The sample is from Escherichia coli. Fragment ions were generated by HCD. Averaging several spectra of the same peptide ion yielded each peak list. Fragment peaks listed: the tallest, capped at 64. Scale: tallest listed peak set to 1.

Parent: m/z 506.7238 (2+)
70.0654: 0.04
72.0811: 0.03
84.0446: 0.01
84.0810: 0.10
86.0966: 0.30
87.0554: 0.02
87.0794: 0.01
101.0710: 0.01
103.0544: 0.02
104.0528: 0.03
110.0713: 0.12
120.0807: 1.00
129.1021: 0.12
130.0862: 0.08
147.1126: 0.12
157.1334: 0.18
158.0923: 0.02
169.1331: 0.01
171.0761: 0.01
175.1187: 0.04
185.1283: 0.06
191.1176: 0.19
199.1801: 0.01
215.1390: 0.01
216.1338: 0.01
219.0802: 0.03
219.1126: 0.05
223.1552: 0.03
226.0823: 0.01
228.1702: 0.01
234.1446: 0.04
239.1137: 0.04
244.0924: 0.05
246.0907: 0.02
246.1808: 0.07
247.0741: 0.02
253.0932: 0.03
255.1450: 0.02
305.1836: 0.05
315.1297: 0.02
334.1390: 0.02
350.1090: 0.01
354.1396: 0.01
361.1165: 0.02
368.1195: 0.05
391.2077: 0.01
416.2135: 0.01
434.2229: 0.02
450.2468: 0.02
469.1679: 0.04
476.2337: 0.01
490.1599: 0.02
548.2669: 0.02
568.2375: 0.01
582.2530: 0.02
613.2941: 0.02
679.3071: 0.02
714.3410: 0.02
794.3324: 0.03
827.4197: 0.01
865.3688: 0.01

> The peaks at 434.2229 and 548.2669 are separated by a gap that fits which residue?
The residue matching the gap of 114.0440 is asparagine (N), residue mass 114.0429.

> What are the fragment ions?
147.1126 y1, 234.1446 y2, 305.1836 y3, 434.2229 y4, 548.2669 y5, 679.3071 y6, 794.3324 y7, 865.3688 y8, 219.1126 b2, 334.1390 b3, 129.1021 y1-18, 130.0862 y1-17, 216.1338 y2-18, 416.2135 y4-18, 191.1176 a2, 219.0802 int DM-28, 226.0823 int NE-18, 244.0924 int NE, 246.0907 int MN, 247.0741 int DM, 315.1297 int NEA, 361.1165 int DMN, 490.1599 int DMNE, 84.0446 immonium E-18, 84.0810 immonium K-17, 87.0554 immonium N, 104.0528 immonium M, 120.0807 immonium F

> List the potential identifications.
- FADMNEASK	confident, 99%

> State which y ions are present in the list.
y1, y2, y3, y4, y5, y6, y7 and y8.

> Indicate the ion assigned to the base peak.
The peak at m/z 120.0807 is immonium F: the immonium ion of phenylalanine.

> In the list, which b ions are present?
b2 and b3.

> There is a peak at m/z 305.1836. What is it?
m/z 305.1836 = y3; the last 3 residues (ASK), charge 1+.